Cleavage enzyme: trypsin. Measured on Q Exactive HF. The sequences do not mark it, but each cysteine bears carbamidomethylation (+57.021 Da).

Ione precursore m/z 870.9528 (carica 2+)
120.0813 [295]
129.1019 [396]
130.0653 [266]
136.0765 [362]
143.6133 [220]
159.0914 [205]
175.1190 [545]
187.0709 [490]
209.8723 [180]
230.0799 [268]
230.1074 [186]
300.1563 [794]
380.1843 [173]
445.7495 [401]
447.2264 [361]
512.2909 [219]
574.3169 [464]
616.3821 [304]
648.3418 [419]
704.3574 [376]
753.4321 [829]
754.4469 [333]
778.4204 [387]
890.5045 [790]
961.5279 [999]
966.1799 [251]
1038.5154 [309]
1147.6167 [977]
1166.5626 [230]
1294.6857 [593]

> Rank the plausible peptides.
GELFFWAHHQLTVR, 99%

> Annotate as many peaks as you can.
175.1190 = y1+, 616.3821 = y5+, 753.4321 = y6+, 890.5045 = y7+, 445.7495 = y7++, 961.5279 = y8+, 1147.6167 = y9+, 574.3169 = y9++, 1294.6857 = y10+, 187.0709 = b2+, 300.1563 = b3+, 447.2264 = b4+, 120.0813 = imm(F), 159.0914 = imm(W)

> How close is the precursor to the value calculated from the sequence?
+0.8 ppm, based on a calculated m/z of 870.9521.